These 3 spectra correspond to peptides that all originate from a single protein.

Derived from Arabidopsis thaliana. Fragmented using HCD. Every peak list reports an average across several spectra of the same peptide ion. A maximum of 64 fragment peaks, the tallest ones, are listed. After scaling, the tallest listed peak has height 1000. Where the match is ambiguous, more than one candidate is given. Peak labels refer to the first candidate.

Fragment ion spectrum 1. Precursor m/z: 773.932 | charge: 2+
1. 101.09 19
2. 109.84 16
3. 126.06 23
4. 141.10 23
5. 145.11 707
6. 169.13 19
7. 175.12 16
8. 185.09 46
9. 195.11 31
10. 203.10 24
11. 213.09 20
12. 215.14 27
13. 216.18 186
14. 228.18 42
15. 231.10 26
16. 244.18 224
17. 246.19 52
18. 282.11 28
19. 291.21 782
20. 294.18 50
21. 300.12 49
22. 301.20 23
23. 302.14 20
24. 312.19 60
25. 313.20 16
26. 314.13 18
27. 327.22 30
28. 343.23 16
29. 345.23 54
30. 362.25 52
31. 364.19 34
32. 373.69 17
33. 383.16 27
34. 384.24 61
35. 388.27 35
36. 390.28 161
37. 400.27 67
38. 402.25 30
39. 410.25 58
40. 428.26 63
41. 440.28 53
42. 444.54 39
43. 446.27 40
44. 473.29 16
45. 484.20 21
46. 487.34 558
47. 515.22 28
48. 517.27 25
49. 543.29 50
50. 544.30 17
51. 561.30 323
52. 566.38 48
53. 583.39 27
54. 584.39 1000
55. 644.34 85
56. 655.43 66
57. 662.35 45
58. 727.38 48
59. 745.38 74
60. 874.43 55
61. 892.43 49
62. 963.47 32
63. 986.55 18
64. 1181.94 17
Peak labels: 145.11 intact tag | 185.09 TT-H2O internal | 195.11 PP internal | 203.10 TT internal | 213.09 TE-H2O internal | 216.18 a1 | 231.10 TE internal | 244.18 b1 | 291.21 y1 | 294.18 PPV internal | 302.14 TEA internal | 327.22 b2-H2O | 345.23 b2 | 390.28 y2 | 428.26 b3-H2O | 446.27 b3 | 487.34 y3 | 543.29 b4-H2O | 544.30 b4-H2O 13C | 561.30 b4 | 566.38 y4-H2O | 584.39 y4 | 644.34 b5-H2O | 655.43 y5 | 662.35 b5 | 745.38 b6-H2O | 874.43 b7-H2O | 892.43 b7 | 963.47 b8 | 986.55 y8
Rank 1: (itraq4)-VTTDTTEAPPVK(itraq4) (prob. 99%)

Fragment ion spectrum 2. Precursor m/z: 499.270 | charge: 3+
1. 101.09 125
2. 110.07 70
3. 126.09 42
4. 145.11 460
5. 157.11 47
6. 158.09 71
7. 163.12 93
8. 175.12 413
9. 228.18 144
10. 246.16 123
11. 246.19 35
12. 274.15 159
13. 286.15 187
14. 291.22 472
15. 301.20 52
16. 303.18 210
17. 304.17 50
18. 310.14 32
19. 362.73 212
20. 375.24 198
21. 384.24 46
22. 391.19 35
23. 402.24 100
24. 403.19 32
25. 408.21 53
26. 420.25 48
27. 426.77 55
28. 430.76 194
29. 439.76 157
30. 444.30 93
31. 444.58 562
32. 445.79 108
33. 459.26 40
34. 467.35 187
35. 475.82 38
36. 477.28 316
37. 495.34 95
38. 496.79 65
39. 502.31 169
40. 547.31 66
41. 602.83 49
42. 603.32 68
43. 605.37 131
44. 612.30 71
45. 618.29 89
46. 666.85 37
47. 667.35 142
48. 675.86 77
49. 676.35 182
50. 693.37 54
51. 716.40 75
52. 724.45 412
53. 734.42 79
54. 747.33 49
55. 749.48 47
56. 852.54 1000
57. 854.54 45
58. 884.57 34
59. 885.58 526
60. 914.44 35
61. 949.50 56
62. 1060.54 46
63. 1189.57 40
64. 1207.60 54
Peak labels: 145.11 intact tag | 246.16 a1 | 274.15 b1 | 291.22 y1 | 375.24 y4^2 | 402.24 y2-H2O | 403.19 b2 | 420.25 y2 | 430.76 y5-H2O^2 | 439.76 y5^2 | 459.26 y3-H2O | 477.28 y3 | 496.79 y6^2 | 547.31 y7^2 | 602.83 y8-H2O^2 | 618.29 b4 | 747.33 b5 | 749.48 y4
Rank 1: (itraq4)-EQ(deam)TNEK(itraq4)GEK(itraq4) (prob. 98%)

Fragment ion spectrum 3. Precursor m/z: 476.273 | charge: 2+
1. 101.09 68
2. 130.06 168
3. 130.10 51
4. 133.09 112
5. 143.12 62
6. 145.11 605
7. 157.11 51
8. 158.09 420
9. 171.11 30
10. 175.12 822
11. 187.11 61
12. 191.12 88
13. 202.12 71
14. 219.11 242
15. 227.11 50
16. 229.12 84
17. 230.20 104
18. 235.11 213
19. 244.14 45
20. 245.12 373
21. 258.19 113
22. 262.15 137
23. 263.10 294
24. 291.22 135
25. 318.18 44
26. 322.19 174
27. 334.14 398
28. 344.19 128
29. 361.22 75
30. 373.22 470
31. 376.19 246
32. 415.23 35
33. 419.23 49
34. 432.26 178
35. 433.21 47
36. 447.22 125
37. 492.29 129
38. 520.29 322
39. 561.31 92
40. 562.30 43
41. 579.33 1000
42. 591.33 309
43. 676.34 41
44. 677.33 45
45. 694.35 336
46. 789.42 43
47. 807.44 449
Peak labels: 143.12 AV-CO internal | 145.11 intact tag | 157.11 y1-H2O | 158.09 y1-NH3 | 171.11 AV internal | 175.12 y1 | 187.11 VS internal | 191.12 FA-CO internal | 219.11 FA internal | 230.20 a1 | 235.11 DF-CO internal | 244.14 y2-H2O | 245.12 y2-NH3 | 258.19 b1 | 262.15 y2 | 263.10 DF internal | 318.18 FAV internal | 334.14 DFA internal | 344.19 y3-NH3 | 361.22 y3 | 373.22 b2 | 415.23 y4-NH3 | 432.26 y4 | 433.21 DFAV internal | 492.29 a3 | 520.29 b3 | 561.31 y5-H2O | 562.30 y5-NH3 | 579.33 y5 | 591.33 b4 | 676.34 y6-H2O | 677.33 y6-NH3 | 694.35 y6
Rank 1: (itraq4)-LDFAVSR (prob. 99%)

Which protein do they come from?
Ferredoxin--NADP reductase, leaf isozyme 1, chloroplastic (LFNR1, Q9FKW6).

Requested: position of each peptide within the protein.
VTTDTTEAPPVK (50-61), LDFAVSR (275-281), EQTNEKGEK (282-290).

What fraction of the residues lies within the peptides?
Residues covered: 28; residues in the protein: 360; coverage: 8%.